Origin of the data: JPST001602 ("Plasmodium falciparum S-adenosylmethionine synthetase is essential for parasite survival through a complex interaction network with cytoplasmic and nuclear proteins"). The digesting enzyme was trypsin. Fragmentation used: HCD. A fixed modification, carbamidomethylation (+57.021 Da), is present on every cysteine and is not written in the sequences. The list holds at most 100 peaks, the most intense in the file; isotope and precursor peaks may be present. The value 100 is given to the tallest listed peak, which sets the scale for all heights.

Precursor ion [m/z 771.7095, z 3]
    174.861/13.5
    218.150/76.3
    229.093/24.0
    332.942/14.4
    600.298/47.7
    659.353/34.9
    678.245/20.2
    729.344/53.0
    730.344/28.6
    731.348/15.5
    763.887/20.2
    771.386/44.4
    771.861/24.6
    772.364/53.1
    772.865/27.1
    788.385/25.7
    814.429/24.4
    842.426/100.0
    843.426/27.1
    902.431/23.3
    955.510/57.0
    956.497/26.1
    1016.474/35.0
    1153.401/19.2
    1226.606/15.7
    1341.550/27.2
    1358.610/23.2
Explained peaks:
- y2+, 218.150
- y6+, 659.353
- y7+, 788.385
- y8+, 902.431
- y9+, 1016.474
- y12+, 1358.610
- b5+, 600.298
- b6+, 729.344
- b7+, 842.426
- b8+, 955.510
- a7+, 814.429
- internal NN, 229.093
- b6+ 13C, 730.344
- b6+ 13C2, 731.348
- b7+ 13C, 843.426
First choice: KEENVEIINNNNNENNNVAK (fairly high, 90%)
Mods: none; Monoisotopic mass: 2312.0993 Da; Intensity explained: 66%; Backbone bonds with an ion: 9 of 19; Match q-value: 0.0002; Order not shown by the fragments: K1-V5, N15-V18, A19-K20